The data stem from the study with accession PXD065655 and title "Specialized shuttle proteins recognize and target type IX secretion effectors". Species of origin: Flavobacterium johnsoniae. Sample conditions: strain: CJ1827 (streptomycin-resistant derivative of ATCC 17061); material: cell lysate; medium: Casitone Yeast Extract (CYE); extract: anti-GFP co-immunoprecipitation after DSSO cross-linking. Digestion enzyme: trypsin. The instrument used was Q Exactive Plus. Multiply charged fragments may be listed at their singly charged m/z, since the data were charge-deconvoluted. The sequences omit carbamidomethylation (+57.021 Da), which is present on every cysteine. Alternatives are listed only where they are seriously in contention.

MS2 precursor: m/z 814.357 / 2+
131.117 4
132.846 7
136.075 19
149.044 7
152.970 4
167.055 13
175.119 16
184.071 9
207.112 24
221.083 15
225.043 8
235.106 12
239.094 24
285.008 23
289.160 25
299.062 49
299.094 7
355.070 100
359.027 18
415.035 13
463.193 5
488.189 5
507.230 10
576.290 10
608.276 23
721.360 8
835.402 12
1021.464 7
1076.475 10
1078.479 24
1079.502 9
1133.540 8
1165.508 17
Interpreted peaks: imm(Y) at 136.08 | y1 at 175.12 | a2 at 207.11 | b2 at 235.11 | y2 at 289.16 | b4 at 463.19 | y3 at 507.23 | y4 at 608.28 | y5 at 721.36 | y6 at 835.40 | y8 at 1021.46 | y9 at 1078.48 | y10 at 1165.51
Peptide: AYNNSGGENITW(diox)NR
Match confidence: strong, 90%
Chemical formula: C67H98N22O26
Calculated mass: 1626.7023 Da
Backbone bonds with an ion: 10 of 13